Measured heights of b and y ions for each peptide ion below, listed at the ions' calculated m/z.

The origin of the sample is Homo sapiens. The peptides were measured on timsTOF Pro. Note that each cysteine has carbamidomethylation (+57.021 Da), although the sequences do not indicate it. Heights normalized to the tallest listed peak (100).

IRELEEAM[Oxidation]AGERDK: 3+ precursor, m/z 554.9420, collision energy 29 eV
262.14 35 y2
338.17 92 y6(2+)
385.71 86 b6(2+)
399.24 38 b3
411.69 51 y7(2+)
418.24 19 y3
447.21 79 y8(2+)
512.32 36 b4
547.28 14 y4
558.77 56 b10(2+)
604.30 55 y5
641.36 70 b5
675.34 100 y6
770.40 34 b6
822.38 35 y7
841.44 42 b7
988.48 6 b8

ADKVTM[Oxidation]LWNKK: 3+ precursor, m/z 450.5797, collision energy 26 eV
275.21 79 y2
388.20 25 b7(2+)
389.25 88 y3
414.23 64 b4
418.23 42 y6(2+)
515.28 82 b5
518.29 100 y8(2+)
575.33 80 y4
582.33 66 y9(2+)
639.85 92 y10(2+)
662.32 51 b6
688.41 41 y5
835.45 39 y6
936.50 39 y7

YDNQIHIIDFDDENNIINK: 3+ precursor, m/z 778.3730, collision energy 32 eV
261.16 49 y2
279.10 50 b2
358.21 38 y6(2+)
374.24 100 y3
386.17 44 b6(2+)
393.14 33 b3
442.72 88 b7(2+)
487.32 62 y4
499.26 56 b8(2+)
521.20 25 b4
556.77 88 b9(2+)
601.37 38 y5
611.29 36 y10(2+)
630.31 60 b10(2+)
634.28 40 b5
668.80 36 y11(2+)
687.82 20 b11(2+)
715.41 64 y6
725.35 43 y12(2+)
745.33 32 b12(2+)
771.34 38 b6
809.85 31 b13(2+)
844.45 40 y7
850.42 51 y14(2+)
866.88 25 b14(2+)
884.43 17 b7
906.96 56 y15(2+)
923.90 29 b15(2+)
959.48 62 y8
970.99 41 y16(2+)
980.44 14 b16(2+)
997.51 30 b8
1028.01 20 y17(2+)
1036.98 7 b17(2+)
1074.51 7 y9
1085.52 15 y18(2+)
1112.54 28 b9
1259.61 21 b10
1336.60 6 y11
1449.69 24 y12

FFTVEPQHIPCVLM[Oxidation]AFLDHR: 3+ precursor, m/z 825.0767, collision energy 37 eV
295.14 71 b2
312.18 100 y2
344.18 24 y5(2+)
396.19 32 b3
427.20 38 y3
453.22 58 y7(2+)
495.26 67 b4
509.76 37 y8(2+)
540.29 21 y4
550.28 47 b9(2+)
559.29 24 y9(2+)
624.30 32 b5
639.31 14 y10(2+)
678.82 57 b11(2+)
687.36 56 y5
687.84 73 y11(2+)
721.36 58 b6
728.36 29 b12(2+)
744.38 6 y12(2+)
758.39 46 y6
784.90 28 b13(2+)
812.91 26 y13(2+)
849.41 24 b7
858.42 56 b14(2+)
876.94 37 y14(2+)
893.94 38 b15(2+)
905.43 34 y7
925.46 80 y15(2+)
967.47 19 b16(2+)
986.47 31 b8
989.98 19 y16(2+)
1018.51 32 y8
1039.52 31 y17(2+)
1081.53 19 b18(2+)
1090.04 27 y18(2+)
1099.56 15 b9
1163.58 24 y19(2+)
1374.67 21 y11
1487.75 12 y12
1568.79 7 b13

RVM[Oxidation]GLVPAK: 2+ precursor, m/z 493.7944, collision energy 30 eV
218.15 30 y2
315.20 90 y3
403.21 33 b3
414.27 29 y4
460.23 34 b4
573.32 75 b5
672.39 100 b6
769.44 18 b7
830.48 8 y8
840.48 13 b8

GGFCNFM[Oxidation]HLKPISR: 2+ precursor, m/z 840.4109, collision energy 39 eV
375.24 20 y3
472.29 100 y4
600.38 40 y5
683.26 24 b6
713.47 17 y6
830.30 20 b7
850.53 32 y7
967.35 10 b8
997.56 15 y8
1080.44 22 b9
1208.53 8 b10
1258.67 8 y10

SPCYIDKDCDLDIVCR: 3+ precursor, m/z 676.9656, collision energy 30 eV
345.12 29 b3
434.22 34 y3
508.19 24 b4
547.30 40 y4
570.23 38 b9(2+)
621.27 25 b5
662.33 31 y5
684.28 60 b11(2+)
704.81 50 y11(2+)
741.80 48 b12(2+)
761.36 29 y12(2+)
775.41 34 y6
842.89 47 y13(2+)
890.44 100 y7
922.90 43 y14(2+)
927.89 32 b15(2+)
979.42 17 b8
1050.47 33 y8